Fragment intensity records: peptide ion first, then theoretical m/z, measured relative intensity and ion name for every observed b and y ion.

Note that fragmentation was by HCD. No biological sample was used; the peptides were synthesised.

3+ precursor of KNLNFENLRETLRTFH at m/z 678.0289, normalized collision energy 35
156.077: 57 = y1
243.145: 15 = b2
303.145: 9 = y2
356.229: 9 = b3
404.193: 6 = y3
530.288: 1 = y8(2+)
560.294: 2 = y4
565.309: 1 = b9(2+)
586.830: 4 = y9(2+)
617.341: 1 = b5
643.852: 19 = y10(2+)
673.378: 2 = y5
708.373: 12 = y11(2+)
774.426: 6 = y6
781.907: 27 = y12(2+)
838.929: 51 = y13(2+)
895.471: 68 = y14(2+)
903.468: 7 = y7
952.492: 100 = y15(2+)

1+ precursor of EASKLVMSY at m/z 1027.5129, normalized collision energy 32
201.087: 11 = b2
269.113: 6 = y2
288.119: 15 = b3
400.154: 4 = y3
416.214: 40 = b4
529.298: 100 = b5
628.366: 88 = b6
740.401: 7 = y6
759.407: 26 = b7
827.433: 5 = y7
846.439: 9 = b8

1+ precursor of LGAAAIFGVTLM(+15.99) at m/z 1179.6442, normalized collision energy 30
166.053: 31 = y1
242.150: 7 = b3
279.137: 28 = y2
313.187: 20 = b4
380.185: 22 = y3
384.224: 100 = b5
497.308: 41 = b6
644.377: 22 = b7
683.343: 30 = y6
701.398: 21 = b8
800.466: 11 = b9
901.514: 9 = b10

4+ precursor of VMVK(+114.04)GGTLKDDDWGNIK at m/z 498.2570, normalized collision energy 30
147.113: 26 = y1
216.134: 2 = y4(2+)
231.116: 55 = b2
260.197: 13 = y2
286.665: 3 = b4(2+)
309.174: 2 = y5(2+)
315.176: 2 = b5(2+)
330.185: 5 = b3
374.240: 8 = y3
431.261: 65 = y4
545.762: 21 = y9(2+)
554.281: 18 = y14(3+)
587.304: 58 = y15(3+)
602.304: 15 = y10(2+)
617.341: 46 = y5
629.344: 2 = b5
630.984: 12 = y16(3+)
652.828: 7 = y11(2+)
681.338: 18 = y12(2+)
687.340: 9 = b12(2+)
709.849: 100 = y13(2+)
732.367: 12 = y6
830.918: 37 = y14(2+)
847.394: 11 = y7
880.452: 8 = y15(2+)
962.421: 33 = y8
1090.516: 11 = y9

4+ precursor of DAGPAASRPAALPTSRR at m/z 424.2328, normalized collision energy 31
175.119: 11 = y1
187.071: 21 = b2
244.093: 3 = b3
308.680: 20 = y5(2+)
323.526: 1 = y9(3+)
331.220: 1 = y2
365.222: 3 = y6(2+)
404.570: 4 = y11(3+)
418.252: 2 = y3
428.249: 24 = y12(3+)
436.259: 2 = y8(2+)
451.928: 53 = y13(3+)
484.279: 47 = y14(3+)
484.785: 9 = y9(2+)
503.287: 100 = y15(3+)
519.300: 4 = y4
526.966: 2 = y16(3+)
606.352: 2 = y11(2+)
616.353: 13 = y5
641.871: 6 = y12(2+)
677.389: 12 = y13(2+)

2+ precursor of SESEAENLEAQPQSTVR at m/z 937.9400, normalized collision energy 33
175.119: 10 = y1
217.082: 18 = b2
274.187: 3 = y2
304.114: 7 = b3
375.235: 5 = y3
433.157: 5 = b4
462.267: 6 = y4
504.194: 5 = b5
590.326: 2 = y5
633.236: 4 = b6
687.378: 100 = y6
747.279: 4 = b7
815.437: 24 = y7
860.363: 9 = b8
886.474: 43 = y8
989.406: 2 = b9
1015.517: 52 = y9
1060.443: 2 = b10
1128.601: 20 = y10
1242.644: 24 = y11
1371.686: 17 = y12
1442.723: 10 = y13

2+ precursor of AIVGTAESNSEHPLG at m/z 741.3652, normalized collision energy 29
185.128: 100 = b2
189.123: 1 = y2
284.197: 19 = b3
286.176: 27 = y3
341.218: 10 = b4
423.235: 17 = y4
442.266: 8 = b5
513.303: 4 = b6
520.736: 3 = y10(2+)
552.278: 5 = y5
571.260: 4 = y11(2+)
599.770: 3 = y12(2+)
639.310: 13 = y6
642.346: 4 = b7
649.305: 25 = y13(2+)
753.353: 13 = y7
840.385: 43 = y8
969.427: 44 = y9
1040.464: 45 = y10
1141.512: 23 = y11
1196.554: 3 = b12
1198.533: 74 = y12
1297.602: 29 = y13

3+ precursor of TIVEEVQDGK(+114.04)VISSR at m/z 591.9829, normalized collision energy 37
175.119: 20 = y1
215.139: 84 = b2
262.151: 15 = y2
314.207: 9 = b3
349.183: 94 = y3
402.240: 3 = y6(2+)
430.751: 2 = y7(2+)
443.250: 3 = b4
462.267: 88 = y4
488.265: 2 = y8(2+)
552.294: 4 = y9(2+)
561.336: 89 = y5
572.293: 3 = b5
601.828: 6 = y10(2+)
666.349: 3 = y11(2+)
671.361: 1 = b6
730.871: 2 = y12(2+)
803.473: 17 = y6
860.495: 95 = y7
975.522: 100 = y8
1103.580: 90 = y9
1202.649: 27 = y10
1331.691: 16 = y11
1460.734: 3 = y12

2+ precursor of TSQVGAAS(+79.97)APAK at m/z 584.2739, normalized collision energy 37
147.113: 17 = y1
189.087: 16 = b2
218.150: 7 = y2
312.641: 2 = y6(2+)
315.203: 100 = y3
317.146: 29 = b3
386.240: 16 = y4
416.214: 8 = b4
553.238: 4 = y5
695.312: 3 = y7
752.334: 24 = y8
851.402: 11 = y9

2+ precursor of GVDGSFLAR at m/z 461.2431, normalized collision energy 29
157.097: 19 = b2
175.119: 8 = y1
246.156: 5 = y2
272.124: 4 = b3
359.240: 7 = y3
506.309: 13 = y4
593.341: 10 = y5
650.362: 37 = y6
747.367: 9 = b8
765.389: 100 = y7

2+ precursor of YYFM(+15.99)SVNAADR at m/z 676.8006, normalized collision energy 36
175.119: 47 = y1
290.146: 9 = y2
327.134: 42 = b2
361.183: 10 = y3
432.220: 14 = y4
474.202: 7 = b3
513.737: 2 = y9(2+)
546.263: 42 = y5
645.331: 26 = y6
732.363: 100 = y7
879.399: 23 = y8
1026.467: 17 = y9
1189.531: 2 = y10

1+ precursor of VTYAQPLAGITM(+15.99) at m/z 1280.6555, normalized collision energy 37
166.053: 27 = y1
201.123: 21 = b2
267.101: 100 = y2
364.187: 25 = b3
380.185: 5 = y3
435.224: 29 = b4
437.206: 5 = y4
508.244: 10 = y5
563.282: 9 = b5
660.335: 4 = b6
718.380: 18 = y7
773.419: 3 = b7

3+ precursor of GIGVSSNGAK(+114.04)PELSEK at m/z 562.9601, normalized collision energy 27
147.113: 5 = y1
171.113: 21 = b2
228.134: 11 = b3
276.155: 2 = y2
327.203: 2 = b4
351.687: 5 = y6(2+)
363.187: 8 = y3
472.756: 4 = y7(2+)
476.271: 6 = y4
508.275: 2 = y8(2+)
536.785: 4 = y9(2+)
593.807: 6 = y10(2+)
605.314: 2 = y5
637.323: 11 = y11(2+)
672.331: 10 = b8
680.839: 46 = y12(2+)
702.367: 69 = y6
730.373: 8 = y13(2+)
758.884: 100 = y14(2+)
944.505: 12 = y7
1015.542: 5 = y8
1072.563: 14 = y9
1186.606: 5 = y10
1273.638: 3 = y11
1360.670: 2 = y12

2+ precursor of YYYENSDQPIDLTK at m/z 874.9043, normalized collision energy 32
147.113: 12 = y1
248.160: 27 = y2
327.134: 100 = b2
361.245: 21 = y3
476.271: 42 = y4
490.197: 13 = b3
589.356: 4 = y5
619.240: 5 = b4
686.408: 92 = y6
733.283: 2 = b5
814.467: 11 = y7
820.315: 1 = b6
929.494: 13 = y8
935.342: 1 = b7
1016.526: 20 = y9
1063.400: 2 = b8
1130.569: 29 = y10
1259.611: 21 = y11
1422.675: 21 = y12
1585.738: 1 = y13